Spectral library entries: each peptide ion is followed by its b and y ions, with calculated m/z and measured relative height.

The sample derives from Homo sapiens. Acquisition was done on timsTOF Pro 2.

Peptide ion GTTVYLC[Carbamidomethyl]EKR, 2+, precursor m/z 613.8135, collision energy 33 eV
303.214 548 y(2)
359.193 223 b(4)
432.257 267 y(3)
522.256 346 b(5)
592.287 399 y(4)
635.340 368 b(6)
705.371 999 y(5)
868.435 995 y(6)
967.503 324 y(7)
1068.551 92 y(8)

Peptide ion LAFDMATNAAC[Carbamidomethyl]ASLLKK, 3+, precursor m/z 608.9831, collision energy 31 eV
388.292 742 y(3)
481.279 603 y(9)++
501.376 694 y(4)
578.264 333 b(5)
588.408 381 y(5)
649.301 645 b(6)
659.445 999 y(6)
750.349 354 b(7)
819.476 583 y(7)
864.392 361 b(8)
890.513 264 y(8)
935.429 618 b(9)
961.550 562 y(9)
1006.466 326 b(10)
1075.593 520 y(10)
1166.497 180 b(11)
1176.641 312 y(11)
1237.534 284 b(12)
1247.678 520 y(12)

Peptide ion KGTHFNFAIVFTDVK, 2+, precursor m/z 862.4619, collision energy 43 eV
361.208 917 y(3)
462.256 907 y(4)
571.299 999 b(5)
609.324 798 y(5)
708.393 651 y(6)
821.477 733 y(7)
892.514 752 y(8)
903.447 394 b(8)
1016.531 596 b(9)
1039.582 275 y(9)
1115.600 449 b(10)
1363.716 504 b(12)

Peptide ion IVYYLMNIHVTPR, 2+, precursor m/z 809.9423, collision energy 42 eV
272.172 575 y(2)
376.223 783 b(3)
472.288 705 y(4)
539.286 509 b(4)
609.347 666 y(5)
652.370 431 b(5)
722.431 65 y(6)
836.474 999 y(7)
967.514 353 y(8)
1010.538 163 b(8)
1080.598 163 y(9)
1147.597 346 b(9)
1243.662 340 y(10)
1246.665 150 b(10)
1347.713 627 b(11)
1406.725 392 y(11)

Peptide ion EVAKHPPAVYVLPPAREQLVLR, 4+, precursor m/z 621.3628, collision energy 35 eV
415.730 294 b(8)++
541.327 269 y(9)++
565.309 323 b(5)
589.854 999 y(10)++
596.330 213 b(11)++
646.396 673 y(11)++
652.872 463 b(12)++
662.362 197 b(6)
695.930 257 y(12)++
701.398 470 b(13)++
757.457 216 y(6)
777.462 388 y(13)++
826.996 263 y(14)++
862.515 348 y(15)++
911.041 119 y(16)++
929.520 166 b(9)
1092.584 235 b(10)

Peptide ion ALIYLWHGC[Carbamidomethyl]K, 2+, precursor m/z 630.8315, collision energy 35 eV
364.165 508 y(3)
461.276 606 b(4)
501.224 843 y(4)
687.303 999 y(5)
760.439 336 b(6)
800.387 672 y(6)
963.451 475 y(7)
1076.535 598 y(8)

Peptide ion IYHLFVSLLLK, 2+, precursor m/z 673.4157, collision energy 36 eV
373.281 653 y(3)
414.214 742 b(3)
486.365 702 y(4)
527.298 890 b(4)
672.465 544 y(6)
674.366 890 b(5)
773.434 613 b(6)
819.534 583 y(7)
860.466 109 b(7)
932.618 999 y(8)
973.551 218 b(8)
1069.677 356 y(9)
1086.635 406 b(9)

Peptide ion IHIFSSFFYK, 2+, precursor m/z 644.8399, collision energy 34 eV
364.234 999 b(3)
604.313 624 y(4)
691.345 697 y(5)
778.377 864 y(6)
832.435 125 b(7)
925.445 603 y(7)
979.504 437 b(8)
1038.530 916 y(8)
1142.567 708 b(9)

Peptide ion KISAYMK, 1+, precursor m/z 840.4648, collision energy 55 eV
278.153 950 y(2)
441.217 930 y(3)
512.254 455 y(4)
599.286 722 y(5)
694.359 989 b(6)
712.370 999 y(6)

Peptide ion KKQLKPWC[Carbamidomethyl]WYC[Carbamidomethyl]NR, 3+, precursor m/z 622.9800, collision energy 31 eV
362.247 513 b(6)++
385.256 502 b(3)
449.193 320 y(3)
455.287 486 b(7)++
498.340 116 b(4)
535.302 706 b(8)++
572.726 166 y(7)++
612.256 806 y(4)
621.253 999 y(8)++
626.435 430 b(5)
628.342 491 b(9)++
685.300 773 y(9)++
709.874 469 b(10)++
798.335 607 y(5)
869.919 386 y(12)++
909.567 430 b(7)
958.366 403 y(6)
1069.598 337 b(8)
1144.445 248 y(7)
1241.498 684 y(8)

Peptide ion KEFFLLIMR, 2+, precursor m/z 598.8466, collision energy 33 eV
532.328 999 y(4)
645.412 986 y(5)
792.480 256 y(6)
939.548 115 y(7)
1068.591 756 y(8)

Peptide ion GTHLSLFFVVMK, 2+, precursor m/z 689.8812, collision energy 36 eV
278.153 660 y(2)
296.135 704 b(3)
377.222 374 y(3)
409.219 791 b(4)
476.290 782 y(4)
496.251 999 b(5)
609.336 565 b(6)
623.359 426 y(5)
756.404 721 b(7)
770.427 617 y(6)
883.511 400 y(7)
903.472 695 b(8)
970.543 504 y(8)
1002.541 521 b(9)
1083.627 521 y(9)
1101.609 478 b(10)

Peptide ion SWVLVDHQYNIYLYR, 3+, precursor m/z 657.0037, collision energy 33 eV
486.271 628 b(4)
585.340 866 b(5)
614.330 601 y(4)
635.322 548 y(9)++
727.414 981 y(5)
742.370 999 y(11)++
798.912 681 y(12)++
841.457 203 y(6)
848.446 371 y(13)++
1004.520 690 y(7)
1128.547 742 b(9)
1132.579 548 y(8)
1269.637 283 y(9)

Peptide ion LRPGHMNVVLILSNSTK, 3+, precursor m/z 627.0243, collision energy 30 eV
335.193 580 y(3)
403.708 950 b(7)++
453.242 489 b(8)++
536.267 168 y(5)
559.319 755 b(10)++
561.326 510 b(5)
649.352 726 y(6)
659.874 559 y(12)++
715.919 545 b(13)++
762.436 398 y(7)
875.520 377 y(8)
905.477 545 b(8)
974.588 999 y(9)